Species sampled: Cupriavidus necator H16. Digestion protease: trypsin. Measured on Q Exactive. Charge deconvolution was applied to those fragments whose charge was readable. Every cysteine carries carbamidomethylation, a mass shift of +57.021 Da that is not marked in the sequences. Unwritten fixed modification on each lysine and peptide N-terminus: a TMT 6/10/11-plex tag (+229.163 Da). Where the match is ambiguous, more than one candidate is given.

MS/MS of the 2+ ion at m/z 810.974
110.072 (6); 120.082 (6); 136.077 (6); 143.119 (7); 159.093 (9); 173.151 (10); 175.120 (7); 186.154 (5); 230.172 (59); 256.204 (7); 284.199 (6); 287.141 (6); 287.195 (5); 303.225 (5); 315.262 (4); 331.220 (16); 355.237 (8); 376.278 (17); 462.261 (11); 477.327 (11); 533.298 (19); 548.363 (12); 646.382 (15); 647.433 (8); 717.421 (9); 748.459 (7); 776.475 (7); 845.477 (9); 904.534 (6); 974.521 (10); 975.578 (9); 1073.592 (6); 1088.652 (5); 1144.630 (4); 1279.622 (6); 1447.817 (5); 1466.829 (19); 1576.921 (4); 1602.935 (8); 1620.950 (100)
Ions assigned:
* 376.278 = y1 +K
* 477.327 = y2 +T
* 548.363 = y3 +A
* 647.433 = y4 +V
* 776.475 = y5 +E
* 904.534 = y6 +Q
* 975.578 = y7 +A
* 1088.652 = y8 +L
* 331.220 = b1 +T
* 462.261 = b2 +M
* 533.298 = b3 +A
* 646.382 = b4 +L
* 717.421 = b5 +A
* 845.477 = b6 +Q
* 974.521 = b7 +E
* 1073.592 = b8 +V
* 1144.630 = b9 +A
* 303.225 = a1
* 1620.950 = precursor
* 230.172 = intact tag
Candidates:
1. TMALAQEVATK (confidence 99%)
Elemental formula: C65[13C]8H127N15[15N]2O21S; Calculated monoisotopic mass: 1619.9322 Da; Bonds covered: 10 of 10; Species: Cupriavidus necator; Residues whose order the peaks leave open: none